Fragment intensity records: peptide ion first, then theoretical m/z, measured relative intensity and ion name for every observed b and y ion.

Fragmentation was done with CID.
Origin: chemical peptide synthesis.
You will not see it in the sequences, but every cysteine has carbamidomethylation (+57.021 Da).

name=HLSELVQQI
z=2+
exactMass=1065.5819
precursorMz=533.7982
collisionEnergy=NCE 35
pic 234.1161 intensité 0.34 <b4++>
pic 251.1503 intensité 0.49 <b2>
pic 260.1605 intensité 23.51 <y2>
pic 338.1823 intensité 1.57 <b3>
pic 340.1923 intensité 20.94 <b6++>
pic 388.2191 intensité 41.04 <y3>
pic 404.2216 intensité 31.08 <b7++>
pic 467.2249 intensité 9.14 <b4>
pic 468.2509 intensité 72.41 <b8++>
pic 487.2875 intensité 9.08 <y4>
pic 580.3090 intensité 20.75 <b5>
pic 600.3715 intensité 3.63 <y5>
pic 679.3774 intensité 100.00 <b6>
pic 729.4141 intensité 1.51 <y6>
pic 807.4359 intensité 64.06 <b7>
pic 816.4462 intensité 0.83 <y7>
pic 929.5302 intensité 0.07 <y8>
pic 935.4945 intensité 18.66 <b8>

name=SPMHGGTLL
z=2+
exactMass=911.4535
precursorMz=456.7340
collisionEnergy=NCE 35
pic 132.1019 intensité 9.54 <y1>
pic 185.0921 intensité 4.72 <b2>
pic 227.0994 intensité 3.27 <b4++>
pic 245.1860 intensité 14.62 <y2>
pic 284.1208 intensité 4.74 <b6++>
pic 299.1714 intensité 1.11 <y6++>
pic 334.6447 intensité 3.14 <b7++>
pic 346.2336 intensité 1.39 <y3>
pic 364.6916 intensité 2.46 <y7++>
pic 391.1867 intensité 85.55 <b8++>
pic 403.2551 intensité 8.73 <y4>
pic 413.2180 intensité 16.36 <y8++>
pic 510.2129 intensité 1.55 <b5>
pic 567.2344 intensité 5.42 <b6>
pic 597.3355 intensité 5.12 <y6>
pic 668.2820 intensité 25.88 <b7>
pic 728.3760 intensité 7.14 <y7>
pic 781.3661 intensité 100.00 <b8>
pic 825.4287 intensité 0.35 <y8>

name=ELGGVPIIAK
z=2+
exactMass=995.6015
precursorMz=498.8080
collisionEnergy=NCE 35
pic 147.1128 intensité 0.49 <y1>
pic 218.1499 intensité 3.21 <y2>
pic 243.1339 intensité 3.03 <b2>
pic 271.1891 intensité 0.40 <y5++>
pic 300.1554 intensité 0.30 <b3>
pic 320.7232 intensité 0.27 <y6++>
pic 331.2340 intensité 3.95 <y3>
pic 349.2340 intensité 0.04 <y7++>
pic 357.1768 intensité 0.25 <b4>
pic 377.7447 intensité 5.78 <y8++>
pic 434.2867 intensité 0.37 <y9++>
pic 444.3181 intensité 0.76 <y4>
pic 456.2453 intensité 2.74 <b5>
pic 541.3708 intensité 100.00 <y5>
pic 553.2980 intensité 0.23 <b6>
pic 640.4392 intensité 4.30 <y6>
pic 666.3821 intensité 0.19 <b7>
pic 697.4607 intensité 2.22 <y7>
pic 754.4822 intensité 15.16 <y8>
pic 779.4662 intensité 0.33 <b8>
pic 850.5033 intensité 0.25 <b9>
pic 867.5662 intensité 0.04 <y9>

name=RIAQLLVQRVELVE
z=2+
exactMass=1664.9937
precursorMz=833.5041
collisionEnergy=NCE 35
pic 247.1288 intensité 0.90 <y2>
pic 270.1924 intensité 0.77 <b2>
pic 341.2296 intensité 2.40 <b3>
pic 360.2129 intensité 0.44 <y3>
pic 397.7660 intensité 1.23 <b7++>
pic 461.7953 intensité 0.79 <b8++>
pic 469.2881 intensité 4.44 <b4>
pic 486.2797 intensité 0.17 <y8++>
pic 489.2555 intensité 0.72 <y4>
pic 539.8458 intensité 15.09 <b9++>
pic 542.8217 intensité 0.29 <y9++>
pic 582.3722 intensité 9.11 <b5>
pic 589.3800 intensité 7.84 <b10++>
pic 599.3637 intensité 1.07 <y10++>
pic 653.9013 intensité 100.00 <b11++>
pic 663.3930 intensité 1.96 <y11++>
pic 695.4563 intensité 21.02 <b6>
pic 698.9116 intensité 0.38 <y12++>
pic 710.4434 intensité 35.01 <b12++>
pic 744.4250 intensité 5.35 <y6>
pic 755.4536 intensité 0.93 <y13++>
pic 759.9775 intensité 92.97 <b13++>
pic 794.5247 intensité 24.79 <b7>
pic 872.4836 intensité 4.30 <y7>
pic 922.5833 intensité 14.73 <b8>
pic 971.5520 intensité 7.50 <y8>
pic 1078.6843 intensité 0.86 <b9>
pic 1084.6361 intensité 9.11 <y9>
pic 1177.7528 intensité 0.84 <b10>
pic 1197.7201 intensité 6.35 <y10>
pic 1306.7954 intensité 0.36 <b11>
pic 1325.7787 intensité 3.98 <y11>
pic 1396.8158 intensité 10.31 <y12>
pic 1419.8794 intensité 0.57 <b12>
pic 1509.8999 intensité 8.14 <y13>
pic 1518.9479 intensité 0.11 <b13>

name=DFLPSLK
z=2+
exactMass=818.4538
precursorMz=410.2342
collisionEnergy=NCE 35
pic 147.1128 intensité 1.34 <y1>
pic 222.6445 intensité 0.51 <y4++>
pic 260.1969 intensité 0.47 <y2>
pic 263.1026 intensité 43.04 <b2>
pic 279.1865 intensité 0.75 <y5++>
pic 347.2289 intensité 2.88 <y3>
pic 352.7207 intensité 2.32 <y6++>
pic 376.1867 intensité 23.32 <b3>
pic 444.2816 intensité 100.00 <y4>
pic 473.2395 intensité 0.65 <b4>
pic 557.3657 intensité 91.16 <y5>
pic 673.3555 intensité 2.17 <b6>
pic 704.4341 intensité 1.76 <y6>

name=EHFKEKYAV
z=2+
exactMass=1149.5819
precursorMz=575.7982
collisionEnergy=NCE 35
pic 189.1234 intensité 12.41 <y2>
pic 267.1088 intensité 40.21 <b2>
pic 352.1867 intensité 13.40 <y3>
pic 369.2133 intensité 0.99 <y6++>
pic 400.2085 intensité 3.24 <b6++>
pic 414.1772 intensité 32.37 <b3>
pic 442.7475 intensité 0.67 <y7++>
pic 480.2816 intensité 22.24 <y4>
pic 481.7402 intensité 23.14 <b7++>
pic 511.2769 intensité 90.28 <y8++>
pic 517.2587 intensité 100.00 <b8++>
pic 542.2722 intensité 11.04 <b4>
pic 609.3243 intensité 24.50 <y5>
pic 671.3148 intensité 3.48 <b5>
pic 737.4192 intensité 47.53 <y6>
pic 799.4097 intensité 15.38 <b6>
pic 884.4876 intensité 87.84 <y7>
pic 962.4730 intensité 4.73 <b7>
pic 1021.5466 intensité 0.34 <y8>
pic 1033.5101 intensité 4.28 <b8>

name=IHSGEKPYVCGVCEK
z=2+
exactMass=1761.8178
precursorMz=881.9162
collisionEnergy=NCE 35
pic 251.1503 intensité 5.94 <b2>
pic 276.1554 intensité 1.29 <y2>
pic 338.1823 intensité 6.04 <b3>
pic 375.2007 intensité 0.28 <b7++>
pic 395.2037 intensité 1.40 <b4>
pic 426.1911 intensité 0.32 <y7++>
pic 436.1860 intensité 13.26 <y3>
pic 506.2665 intensité 5.65 <b9++>
pic 524.2463 intensité 19.75 <b5>
pic 535.2545 intensité 2.07 <y4>
pic 556.2492 intensité 0.44 <y9++>
pic 586.2819 intensité 0.23 <b10++>
pic 592.2759 intensité 10.05 <y5>
pic 614.7926 intensité 0.78 <b11++>
pic 620.2966 intensité 2.84 <y10++>
pic 652.3413 intensité 21.83 <b6>
pic 664.3268 intensité 4.49 <b12++>
pic 684.8179 intensité 0.52 <y11++>
pic 713.3287 intensité 2.42 <y12++>
pic 744.3421 intensité 5.26 <b13++>
pic 749.3940 intensité 1.79 <b7>
pic 752.3066 intensité 25.98 <y6>
pic 756.8447 intensité 61.57 <y13++>
pic 808.8634 intensité 23.08 <b14++>
pic 825.3741 intensité 35.60 <y14++>
pic 851.3750 intensité 14.89 <y7>
pic 912.4574 intensité 5.11 <b8>
pic 1011.5258 intensité 18.49 <b9>
pic 1014.4383 intensité 4.81 <y8>
pic 1111.4911 intensité 100.00 <y9>
pic 1171.5564 intensité 7.20 <b10>
pic 1228.5779 intensité 2.28 <b11>
pic 1239.5861 intensité 20.20 <y10>
pic 1327.6464 intensité 16.55 <b12>
pic 1368.6287 intensité 3.16 <y11>
pic 1425.6501 intensité 15.27 <y12>
pic 1487.6770 intensité 2.43 <b13>
pic 1512.6821 intensité 29.96 <y13>
pic 1616.7196 intensité 1.66 <b14>
pic 1649.7411 intensité 0.15 <y14>

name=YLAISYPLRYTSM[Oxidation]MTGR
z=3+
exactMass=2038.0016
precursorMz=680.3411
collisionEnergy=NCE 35
pic 232.1404 intensité 0.20 <y2>
pic 277.1547 intensité 9.06 <b2>
pic 306.1356 intensité 0.11 <y5++>
pic 333.1881 intensité 0.44 <y3>
pic 348.1918 intensité 7.81 <b3>
pic 349.6516 intensité 1.69 <y6++>
pic 400.1755 intensité 0.77 <y7++>
pic 461.2758 intensité 3.77 <b4>
pic 464.2286 intensité 0.77 <y4>
pic 481.7072 intensité 0.21 <y8++>
pic 539.3082 intensité 0.57 <b9++>
pic 548.3079 intensité 2.26 <b5>
pic 559.7577 intensité 0.46 <y9++>
pic 611.2640 intensité 0.91 <y5>
pic 616.2997 intensité 1.16 <y10++>
pic 620.8398 intensité 1.10 <b10++>
pic 664.8261 intensité 16.92 <y11++>
pic 698.2960 intensité 1.93 <y6>
pic 711.3712 intensité 1.89 <b6>
pic 714.8797 intensité 0.42 <b12++>
pic 746.3578 intensité 15.97 <y12++>
pic 799.3437 intensité 0.45 <y7>
pic 808.4240 intensité 0.18 <b7>
pic 853.9177 intensité 0.26 <b14++>
pic 881.9344 intensité 100.00 <y15++>
pic 921.5081 intensité 0.14 <b8>
pic 932.9523 intensité 0.29 <b16++>
pic 938.4764 intensité 3.22 <y16++>
pic 962.4070 intensité 0.42 <y8>
pic 1077.6091 intensité 0.10 <b9>
pic 1118.5082 intensité 0.08 <y9>
pic 1231.5922 intensité 0.07 <y10>
pic 1240.6725 intensité 0.04 <b10>
pic 1341.7201 intensité 0.16 <b11>
pic 1428.7522 intensité 0.02 <b12>

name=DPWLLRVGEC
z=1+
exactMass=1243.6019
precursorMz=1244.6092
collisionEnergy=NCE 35
pic 399.1663 intensité 0.11 <b3>
pic 464.1810 intensité 0.04 <y4>
pic 512.2504 intensité 0.13 <b4>
pic 620.2820 intensité 0.20 <y5>
pic 625.3344 intensité 0.17 <b5>
pic 733.3661 intensité 0.30 <y6>
pic 781.4355 intensité 0.33 <b6>
pic 846.4502 intensité 0.62 <y7>
pic 880.5040 intensité 0.14 <b7>
pic 937.5254 intensité 0.13 <b8>
pic 1032.5295 intensité 5.71 <y8>
pic 1066.5680 intensité 3.60 <b9>
pic 1129.5823 intensité 100.00 <y9>

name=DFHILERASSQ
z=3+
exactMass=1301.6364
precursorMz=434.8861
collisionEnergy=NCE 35
pic 147.0764 intensité 13.99 <y1>
pic 234.1084 intensité 9.08 <y2>
pic 257.1264 intensité 0.73 <b4++>
pic 263.1026 intensité 1.97 <b2>
pic 274.6430 intensité 0.30 <y5++>
pic 313.6685 intensité 5.79 <b5++>
pic 321.1405 intensité 2.46 <y3>
pic 339.1643 intensité 1.27 <y6++>
pic 378.1898 intensité 8.01 <b6++>
pic 392.1776 intensité 4.32 <y4>
pic 395.7063 intensité 1.36 <y7++>
pic 400.1616 intensité 3.46 <b3>
pic 452.2484 intensité 0.68 <y8++>
pic 456.2403 intensité 8.18 <b7++>
pic 491.7589 intensité 18.24 <b8++>
pic 513.2456 intensité 5.24 <b4>
pic 520.7778 intensité 6.00 <y9++>
pic 535.2749 intensité 64.36 <b9++>
pic 548.2787 intensité 2.43 <y5>
pic 578.7909 intensité 100.00 <b10++>
pic 594.3120 intensité 2.90 <y10++>
pic 626.3297 intensité 2.78 <b5>
pic 677.3213 intensité 2.70 <y6>
pic 755.3723 intensité 2.54 <b6>
pic 790.4053 intensité 0.12 <y7>
pic 911.4734 intensité 0.07 <b7>
pic 982.5105 intensité 0.24 <b8>

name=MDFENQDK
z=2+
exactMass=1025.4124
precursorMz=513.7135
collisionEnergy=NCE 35
pic 147.1128 intensité 0.42 <y1>
pic 247.0747 intensité 7.64 <b2>
pic 262.1397 intensité 1.58 <y2>
pic 317.1456 intensité 0.25 <y5++>
pic 390.1983 intensité 6.30 <y3>
pic 390.6798 intensité 6.30 <y6++>
pic 394.1431 intensité 3.11 <b3>
pic 448.1932 intensité 1.37 <y7++>
pic 504.2412 intensité 100.00 <y4>
pic 523.1857 intensité 1.23 <b4>
pic 633.2839 intensité 5.87 <y5>
pic 637.2286 intensité 1.27 <b5>
pic 765.2872 intensité 1.20 <b6>
pic 780.3522 intensité 21.14 <y6>
pic 880.3141 intensité 2.42 <b7>
pic 895.3792 intensité 9.77 <y7>

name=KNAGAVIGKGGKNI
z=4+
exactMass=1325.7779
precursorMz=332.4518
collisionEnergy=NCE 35
pic 132.1019 intensité 0.27 <y1>
pic 186.1055 intensité 2.24 <b4++>
pic 206.1308 intensité 0.04 <y6+++>
pic 216.1343 intensité 0.01 <y4++>
pic 221.6241 intensité 2.63 <b5++>
pic 225.1379 intensité 0.10 <y7+++>
pic 243.1452 intensité 0.71 <b2>
pic 246.1448 intensité 0.25 <y2>
pic 262.8326 intensité 23.47 <y8+++>
pic 271.1583 intensité 12.61 <b6++>
pic 280.5081 intensité 0.59 <b9+++>
pic 295.8554 intensité 38.23 <y9+++>
pic 308.6925 intensité 0.63 <y6++>
pic 314.1823 intensité 4.88 <b3>
pic 319.5344 intensité 3.92 <y10+++>
pic 327.7003 intensité 0.03 <b7++>
pic 337.2032 intensité 9.58 <y7++>
pic 338.5416 intensité 0.67 <y11+++>
pic 356.2110 intensité 0.37 <b8++>
pic 361.2207 intensité 0.02 <b12+++>
pic 362.2206 intensité 0.42 <y12+++>
pic 371.2037 intensité 6.87 <b4>
pic 374.2398 intensité 0.26 <y3>
pic 393.7452 intensité 100.00 <y8++>
pic 399.2350 intensité 1.90 <b13+++>
pic 400.2349 intensité 3.61 <y13+++>
pic 420.2585 intensité 0.22 <b9++>
pic 431.2613 intensité 0.50 <y4>
pic 442.2408 intensité 39.60 <b5>
pic 443.2794 intensité 39.40 <y9++>
pic 448.7693 intensité 0.41 <b10++>
pic 477.2800 intensité 0.02 <b11++>
pic 478.7980 intensité 4.58 <y10++>
pic 488.2827 intensité 2.32 <y5>
pic 507.3087 intensité 0.63 <y11++>
pic 541.3093 intensité 12.99 <b6>
pic 541.3275 intensité 12.99 <b12++>
pic 598.3489 intensité 0.06 <b13++>
pic 654.3933 intensité 0.01 <b7>
pic 673.3992 intensité 0.09 <y7>
pic 786.4832 intensité 0.01 <y8>

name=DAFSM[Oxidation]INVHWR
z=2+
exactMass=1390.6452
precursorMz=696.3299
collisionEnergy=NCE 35
pic 334.1397 intensité 6.54 <b3>
pic 361.1983 intensité 51.56 <y2>
pic 412.7299 intensité 1.70 <y6++>
pic 421.1718 intensité 3.75 <b4>
pic 486.2476 intensité 13.32 <y7++>
pic 498.2572 intensité 100.00 <y3>
pic 516.2344 intensité 2.01 <b9++>
pic 529.7637 intensité 41.50 <y8++>
pic 568.2072 intensité 8.88 <b5>
pic 597.3256 intensité 30.27 <y4>
pic 603.2979 intensité 63.04 <y9++>
pic 609.2740 intensité 1.80 <b10++>
pic 638.8164 intensité 47.68 <y10++>
pic 681.2913 intensité 10.31 <b6>
pic 711.3685 intensité 68.21 <y5>
pic 795.3342 intensité 6.65 <b7>
pic 824.4526 intensité 42.24 <y6>
pic 894.4026 intensité 30.59 <b8>
pic 971.4880 intensité 19.34 <y7>
pic 1031.4615 intensité 39.18 <b9>
pic 1058.5200 intensité 31.20 <y8>
pic 1205.5884 intensité 2.41 <y9>
pic 1217.5408 intensité 21.56 <b10>

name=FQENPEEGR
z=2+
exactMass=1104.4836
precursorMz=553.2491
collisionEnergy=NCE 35
pic 175.1190 intensité 0.51 <y1>
pic 232.1404 intensité 7.68 <y2>
pic 245.6164 intensité 0.08 <y4++>
pic 276.1343 intensité 43.04 <b2>
pic 294.1428 intensité 1.15 <y5++>
pic 351.1643 intensité 0.26 <y6++>
pic 361.1830 intensité 6.07 <y3>
pic 405.1768 intensité 17.02 <b3>
pic 415.6856 intensité 0.30 <y7++>
pic 479.7149 intensité 5.32 <y8++>
pic 490.2256 intensité 2.11 <y4>
pic 519.2198 intensité 20.98 <b4>
pic 587.2784 intensité 58.01 <y5>
pic 616.2725 intensité 0.55 <b5>
pic 701.3213 intensité 43.36 <y6>
pic 745.3151 intensité 2.69 <b6>
pic 830.3639 intensité 100.00 <y7>
pic 874.3577 intensité 4.62 <b7>
pic 931.3792 intensité 0.84 <b8>
pic 958.4225 intensité 0.63 <y8>